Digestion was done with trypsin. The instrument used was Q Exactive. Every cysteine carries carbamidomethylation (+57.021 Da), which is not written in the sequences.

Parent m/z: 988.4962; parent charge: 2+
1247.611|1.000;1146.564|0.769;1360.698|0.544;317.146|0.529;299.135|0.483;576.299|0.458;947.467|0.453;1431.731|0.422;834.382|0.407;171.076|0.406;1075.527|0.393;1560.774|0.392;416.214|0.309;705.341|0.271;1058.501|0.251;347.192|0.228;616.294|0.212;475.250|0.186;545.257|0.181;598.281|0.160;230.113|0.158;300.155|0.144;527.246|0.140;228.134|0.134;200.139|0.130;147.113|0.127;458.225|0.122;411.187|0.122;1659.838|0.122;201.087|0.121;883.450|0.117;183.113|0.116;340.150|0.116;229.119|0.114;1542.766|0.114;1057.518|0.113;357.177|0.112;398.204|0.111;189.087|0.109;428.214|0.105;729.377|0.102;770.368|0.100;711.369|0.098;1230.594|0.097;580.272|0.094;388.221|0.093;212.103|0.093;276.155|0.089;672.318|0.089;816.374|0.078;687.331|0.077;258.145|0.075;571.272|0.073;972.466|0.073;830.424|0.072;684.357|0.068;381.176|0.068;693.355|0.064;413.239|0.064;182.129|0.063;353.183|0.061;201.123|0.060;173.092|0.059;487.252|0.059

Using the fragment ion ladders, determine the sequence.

The precursor, m/z 988.4962 with charge state 2+, has neutral mass 1974.978 Da.

Beginning at water plus a proton (19.018), read the y ions from the C-terminus:
y1 147.113: +128.095 = K
y2 276.155: +129.042 = E
y3 347.192: +71.037 = A
y4 475.250: +128.058 = Q
y5 576.299: +101.049 = T
y6 705.341: +129.042 = E
y7 834.382: +129.041 = E
y8 947.467: +113.085 = L/I
y9 1075.527: +128.060 = Q
y10 1146.564: +71.037 = A
y11 1247.611: +101.047 = T
y12 1360.698: +113.087 = L/I
y13 1431.731: +71.033 = A
y14 1560.774: +129.043 = E
y15 1659.838: +99.064 = V
MH+ minus the last y ion: 316.15 = a gap that could be C(+57.02) + R

Start at 1.007 (a proton) and follow the b series from the N-terminus:
b2 189.087: +188.080 = a gap that could be G + M, or S + T
b3 317.146: +128.059 = Q
b4 416.214: +99.068 = V
b5 545.257: +129.043 = E
b6 616.294: +71.037 = A
b7 729.377: +113.083 = L/I
b8 830.424: +101.047 = T

Sequence with mass gaps: <188.080>QVEALTAQLEETQAEK. Each L may be isoleucine.

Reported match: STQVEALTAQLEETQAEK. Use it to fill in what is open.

ST accounts for the 188.080 gap (calc. 188.080).
Total: 1974.975 Da calculated, 1974.978 Da from the precursor.

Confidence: very strong, 99%
What each peak is:
| m/z | ion |
|---|---|
| 147.11 | y1 |
| 171.08 | b2-18 |
| 173.09 | int(TA) |
| 189.09 | b2 |
| 200.14 | int(QV-28) |
| 201.09 | int(EA) |
| 201.12 | int(VE-28) |
| 212.10 | int(TQ-18) |
| 228.13 | int(QV) |
| 229.12 | int(VE) |
| 230.11 | int(TQ) |
| 258.15 | y2-18 |
| 276.16 | y2 |
| 299.14 | b3-18 |
| 300.16 | int(VEA) |
| 317.15 | b3 |
| 347.19 | y3 |
| 357.18 | int(QVE) |
| 388.22 | a4 |
| 398.20 | b4-18 |
| 413.24 | int(VEAL) |
| 416.21 | b4 |
| 428.21 | int(QVEA) |
| 458.23 | y4-17 |
| 475.25 | y4 |
| 527.25 | b5-18 |
| 545.26 | b5 |
| 576.30 | y5 |
| 598.28 | b6-18 |
| 616.29 | b6 |
| 687.33 | y6-18 |
| 705.34 | y6 |
| 711.37 | b7-18 |
| 729.38 | b7 |
| 816.37 | y7-18 |
| 830.42 | b8 |
| 834.38 | y7 |
| 883.45 | b9-18 |
| 947.47 | y8 |
| 1057.52 | y9-18 |
| 1058.50 | y9-17 |
| 1075.53 | y9 |
| 1146.56 | y10 |
| 1230.59 | y11-17 |
| 1247.61 | y11 |
| 1360.70 | y12 |
| 1431.73 | y13 |
| 1542.77 | y14-18 |
| 1560.77 | y14 |
| 1659.84 | y15 |